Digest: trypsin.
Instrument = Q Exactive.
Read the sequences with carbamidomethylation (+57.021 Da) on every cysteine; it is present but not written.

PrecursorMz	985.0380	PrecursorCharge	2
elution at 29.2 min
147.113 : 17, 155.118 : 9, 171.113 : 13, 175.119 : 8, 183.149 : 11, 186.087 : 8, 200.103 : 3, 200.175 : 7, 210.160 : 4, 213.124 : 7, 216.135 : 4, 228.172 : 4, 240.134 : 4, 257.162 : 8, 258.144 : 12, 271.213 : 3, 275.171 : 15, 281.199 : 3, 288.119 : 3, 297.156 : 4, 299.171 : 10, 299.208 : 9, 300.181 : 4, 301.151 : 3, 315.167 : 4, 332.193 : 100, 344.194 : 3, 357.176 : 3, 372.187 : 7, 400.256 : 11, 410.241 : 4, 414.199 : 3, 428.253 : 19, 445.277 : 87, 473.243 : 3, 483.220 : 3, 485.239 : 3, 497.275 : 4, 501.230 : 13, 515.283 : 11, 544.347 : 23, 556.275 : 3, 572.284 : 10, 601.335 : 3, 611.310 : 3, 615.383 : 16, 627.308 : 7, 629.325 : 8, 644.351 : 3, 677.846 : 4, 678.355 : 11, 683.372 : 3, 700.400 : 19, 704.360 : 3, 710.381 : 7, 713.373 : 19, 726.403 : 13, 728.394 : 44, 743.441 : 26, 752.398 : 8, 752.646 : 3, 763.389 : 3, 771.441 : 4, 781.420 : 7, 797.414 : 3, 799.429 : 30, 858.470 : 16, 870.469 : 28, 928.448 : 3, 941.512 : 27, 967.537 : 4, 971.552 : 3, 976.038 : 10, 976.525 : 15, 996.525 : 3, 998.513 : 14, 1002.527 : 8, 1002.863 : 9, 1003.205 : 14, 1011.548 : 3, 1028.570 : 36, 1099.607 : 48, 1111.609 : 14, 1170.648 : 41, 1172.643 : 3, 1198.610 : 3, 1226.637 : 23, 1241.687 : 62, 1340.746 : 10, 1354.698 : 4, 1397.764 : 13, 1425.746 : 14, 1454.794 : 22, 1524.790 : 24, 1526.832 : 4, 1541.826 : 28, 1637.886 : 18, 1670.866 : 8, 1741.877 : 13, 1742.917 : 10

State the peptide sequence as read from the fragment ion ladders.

For the precursor at m/z 985.0380 in charge state 2+, the neutral mass is 1968.061 Da.

y series, C-terminal residue first, counted from water plus a proton (19.018):
y1 147.113: +128.095 = K
y2 275.171: +128.058 = Q
y3 332.193: +57.022 = G
y4 445.277: +113.084 = L/I
y5 544.347: +99.070 = V
y6 615.383: +71.036 = A
y7 743.441: +128.058 = Q
y8 858.470: +115.029 = D
y9 971.552: +113.082 = L/I
y10 1028.570: +57.018 = G
y11 1099.607: +71.037 = A
y12 1170.648: +71.041 = A
y13 1241.687: +71.039 = A
y14 1340.746: +99.059 = V
y15 1397.764: +57.018 = G
y16 1454.794: +57.030 = G
y17 1541.826: +87.032 = S
y18 1670.866: +129.040 = E
Spacing between the final y ion and MH+: 298.20 = a gap, left open

The b series is read from the N-terminus and starts from a proton (1.007):
b2 228.172: +227.165 = a gap that could be K + V
b3 299.208: +71.036 = A
b4 428.253: +129.045 = E
b5 515.283: +87.030 = S
b? 629.325: +114.042 = a mass that would fit N, or G + G
b? 728.394: +99.069 = V
b? 799.429: +71.035 = A
b? 870.469: +71.040 = A
b? 941.512: +71.043 = A
b? 1111.609: +170.097 = a gap that could be A + V, or G + L/I
b? 1226.637: +115.028 = D
b? 1354.698: +128.061 = Q
b? 1425.746: +71.048 = A
b? 1637.886: +212.140 = a gap that could be L/I + V
Step from the final b ion to the whole peptide (MH+ - H2O): 313.17 = a gap, left open

The steps fix [227.165]AESGGVAAAGLDQAVLGQK, where a mass stands for residues that they leave open. I and L are not distinguished.

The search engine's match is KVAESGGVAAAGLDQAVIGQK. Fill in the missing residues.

Gap 227.165 -> KV (227.163)
Calculated mass 1968.064 Da; observed 1968.061 Da.

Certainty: 99%
Fragment annotation: {"y(3)": 332.193, "y(4)": 445.277, "y(13)": 1241.687, "y(11)": 1099.607, "b(8)": 728.394, "y(12)": 1170.648, "y(10)": 1028.570, "b(9)": 799.429, "y(17)": 1541.826, "b(10)": 870.469, "b(11)": 941.512, "y(7)": 743.441, "b(17)": 1524.790, "y(5)": 544.347, "b(14)": 1226.637, "y(16)": 1454.794, "b(16)++": 713.373, "a(8)": 700.400, "b(4)": 428.253, "b(18)": 1637.886, "y(1)": 147.113, "y(6)": 615.383, "y(8)": 858.470, "p-NH3++": 976.525, "y(2)": 275.171, "b(13)": 1111.609, "b(16)": 1425.746, "y(15)": 1397.764, "VA internal": 171.113, "y(2)-NH3": 258.144, "b(5)": 515.283, "a(4)": 400.256, "p-H2O++": 976.038, "y(14)": 1340.746, "QAV internal": 299.171, "b(3)": 299.208, "y(18)": 1670.866, "b(7)": 629.325, "y(2)-H2O": 257.162, "GQ internal": 186.087, "b(9)-H2O": 781.420, "a(2)": 200.175, "b(8)-H2O": 710.381, "b(2)-H2O": 210.160, "b(4)-H2O": 410.241, "y(3)-NH3": 315.167, "b(2)": 228.172, "b(15)++": 677.846, "a(9)": 771.441, "b(15)": 1354.698, "b(5)-H2O": 497.275, "AES internal": 288.119, "LDQ internal": 357.176, "GLDQ internal": 414.199, "b(16)-H2O++": 704.360, "y(9)": 971.552, "y(10)-NH3": 1011.548, "QA internal": 200.103, "SGGV internal": 301.151, "b(3)-H2O": 281.199, "b(7)-H2O": 611.310, "a(3)": 271.213}